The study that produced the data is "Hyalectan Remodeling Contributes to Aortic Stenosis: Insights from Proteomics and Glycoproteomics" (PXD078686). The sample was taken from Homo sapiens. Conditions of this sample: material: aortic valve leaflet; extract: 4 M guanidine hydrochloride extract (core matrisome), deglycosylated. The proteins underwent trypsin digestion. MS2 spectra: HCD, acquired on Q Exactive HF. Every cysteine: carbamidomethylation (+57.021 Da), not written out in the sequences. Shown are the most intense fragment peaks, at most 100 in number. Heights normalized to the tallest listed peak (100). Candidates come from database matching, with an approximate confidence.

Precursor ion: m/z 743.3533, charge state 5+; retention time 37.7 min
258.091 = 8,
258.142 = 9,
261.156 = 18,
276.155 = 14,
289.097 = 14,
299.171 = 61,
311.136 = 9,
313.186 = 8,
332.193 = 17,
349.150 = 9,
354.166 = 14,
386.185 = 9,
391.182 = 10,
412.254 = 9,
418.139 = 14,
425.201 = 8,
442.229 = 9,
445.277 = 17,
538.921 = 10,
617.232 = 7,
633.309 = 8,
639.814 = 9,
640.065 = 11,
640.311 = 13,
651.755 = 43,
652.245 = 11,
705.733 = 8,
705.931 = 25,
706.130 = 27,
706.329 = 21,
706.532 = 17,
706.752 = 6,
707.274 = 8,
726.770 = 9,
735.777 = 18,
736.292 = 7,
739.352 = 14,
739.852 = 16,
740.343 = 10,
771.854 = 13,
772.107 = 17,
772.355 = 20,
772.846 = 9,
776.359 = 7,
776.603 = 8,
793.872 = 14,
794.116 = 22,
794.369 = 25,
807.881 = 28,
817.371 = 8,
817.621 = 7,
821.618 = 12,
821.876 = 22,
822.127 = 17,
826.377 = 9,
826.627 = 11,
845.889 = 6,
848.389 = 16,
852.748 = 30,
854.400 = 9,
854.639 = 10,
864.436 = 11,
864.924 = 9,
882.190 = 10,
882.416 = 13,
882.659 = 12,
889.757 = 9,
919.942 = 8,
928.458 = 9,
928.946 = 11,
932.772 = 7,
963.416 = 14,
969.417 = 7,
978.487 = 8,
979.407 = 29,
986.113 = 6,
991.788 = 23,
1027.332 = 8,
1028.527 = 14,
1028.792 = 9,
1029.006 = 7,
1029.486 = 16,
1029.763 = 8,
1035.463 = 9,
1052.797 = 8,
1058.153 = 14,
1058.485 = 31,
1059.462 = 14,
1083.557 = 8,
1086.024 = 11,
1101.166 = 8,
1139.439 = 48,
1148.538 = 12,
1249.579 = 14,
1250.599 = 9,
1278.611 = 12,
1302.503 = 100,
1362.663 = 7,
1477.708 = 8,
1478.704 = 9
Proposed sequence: VAQLEAQCQEPCKDTVQIHDITGKDCQDIANK [confident]
Modifications: only the fixed ones | Elemental formula: C152H250N46O56S3 | Monoisotopic mass: 3711.7291 Da | Precursor error: +0.3 ppm | Matched intensity: 35% | Cleavages seen: 17 of 31 | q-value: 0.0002
Marked peaks: 299.171: b3, 1058.485: y27+++ isotope, 852.748: y22+++, 807.881: y14++, 991.788: y25+++, 772.355: b13++ isotope, 261.156: y2, 332.193: y3, 445.277: y4, 848.389: y7, 739.852: y13++ isotope, 1249.579: y11, 1058.153: y27+++, 963.416: y8, 418.139: internal CQE, 739.352: y13++, 771.854: b13++, 882.416: b8-H2O, 1148.538: y10, 1278.611: y22++, 1086.024: y19++, 538.921: y14+++, 928.458: y16++, 386.185: internal PCK, 442.229: internal AQLE, 412.254: b4, 1478.704: y13 isotope, 1477.708: y13, 919.942: y16-NH3++, 1101.166: y28+++, 313.186: internal AQL, 1362.663: y12